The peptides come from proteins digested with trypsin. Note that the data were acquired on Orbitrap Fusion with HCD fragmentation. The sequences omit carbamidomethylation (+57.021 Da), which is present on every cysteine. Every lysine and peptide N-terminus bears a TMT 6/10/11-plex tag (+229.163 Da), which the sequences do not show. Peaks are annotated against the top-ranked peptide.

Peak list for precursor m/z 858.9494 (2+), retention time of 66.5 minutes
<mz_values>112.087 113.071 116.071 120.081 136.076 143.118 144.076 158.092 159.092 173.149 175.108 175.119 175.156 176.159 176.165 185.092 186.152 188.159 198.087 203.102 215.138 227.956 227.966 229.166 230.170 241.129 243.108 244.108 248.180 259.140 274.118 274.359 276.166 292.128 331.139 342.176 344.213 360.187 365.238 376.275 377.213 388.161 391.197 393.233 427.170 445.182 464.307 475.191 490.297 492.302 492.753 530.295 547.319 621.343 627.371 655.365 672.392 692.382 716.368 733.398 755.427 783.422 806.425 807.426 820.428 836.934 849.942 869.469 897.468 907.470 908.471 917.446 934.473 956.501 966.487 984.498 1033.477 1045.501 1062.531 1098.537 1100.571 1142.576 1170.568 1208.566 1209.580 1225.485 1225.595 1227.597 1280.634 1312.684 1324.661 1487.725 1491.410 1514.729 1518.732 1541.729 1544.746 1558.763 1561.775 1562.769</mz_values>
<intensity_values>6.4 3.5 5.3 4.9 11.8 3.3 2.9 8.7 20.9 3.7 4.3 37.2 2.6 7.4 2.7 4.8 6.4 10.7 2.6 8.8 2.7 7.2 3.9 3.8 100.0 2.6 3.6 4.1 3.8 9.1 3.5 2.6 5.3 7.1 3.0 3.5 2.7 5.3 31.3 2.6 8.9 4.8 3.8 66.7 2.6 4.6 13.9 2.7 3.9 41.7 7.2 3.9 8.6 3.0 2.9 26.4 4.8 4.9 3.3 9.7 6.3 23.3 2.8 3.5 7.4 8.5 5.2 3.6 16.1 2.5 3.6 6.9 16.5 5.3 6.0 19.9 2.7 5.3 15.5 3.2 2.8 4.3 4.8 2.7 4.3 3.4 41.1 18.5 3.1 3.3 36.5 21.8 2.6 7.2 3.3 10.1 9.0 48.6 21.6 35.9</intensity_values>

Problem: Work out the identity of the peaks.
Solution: [(175.119, "y1"), (276.166, "y2"), (377.213, "y3"), (490.297, "y4"), (547.319, "y5"), (733.398, "y6"), (820.428, "y7"), (934.473, "y8"), (1062.531, "y9"), (1225.595, "y10"), (1324.661, "y11"), (393.233, "b1"), (492.302, "b2"), (655.365, "b3"), (783.422, "b4"), (897.468, "b5"), (984.498, "b6"), (1170.568, "b7"), (1227.597, "b8"), (158.092, "y1-NH3"), (259.140, "y2-NH3"), (360.187, "y3-NH3"), (530.295, "y5-NH3"), (716.368, "y6-NH3"), (917.446, "y8-NH3"), (1045.501, "y9-NH3"), (1208.566, "y10-NH3"), (966.487, "b6-H2O"), (1209.580, "b8-H2O"), (365.238, "a1"), (464.307, "a2"), (627.371, "a3"), (755.427, "a4"), (869.469, "a5"), (956.501, "a6"), (1142.576, "a7"), (849.942, "prec-H2O++"), (175.108, "internal-TT-CO"), (185.092, "internal-TT-H2O"), (203.102, "internal-TT"), (215.138, "internal-IT"), (243.108, "internal-QN"), (244.108, "internal-WG"), (274.118, "internal-SW"), (292.128, "internal-YQ"), (331.139, "internal-SWG"), (388.161, "internal-NSW"), (391.197, "internal-VYQ"), (445.182, "internal-NSWG"), (112.087, "immonium R-NH3"), (136.076, "immonium Y"), (159.092, "immonium W"), (230.170, "cleaved tag")]

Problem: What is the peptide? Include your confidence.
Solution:
#1 YVYQNSWGITTR	very high

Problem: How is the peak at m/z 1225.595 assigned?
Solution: What appears at m/z 1225.595 is y10, namely the last 10 residues (YQNSWGITTR), charge 1+.

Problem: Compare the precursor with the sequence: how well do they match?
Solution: The error is +0.5 ppm, given a calculated m/z of 858.9490.

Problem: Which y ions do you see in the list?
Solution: y1, y2, y3, y4, y5, y6, y7, y8, y9, y10 and y11.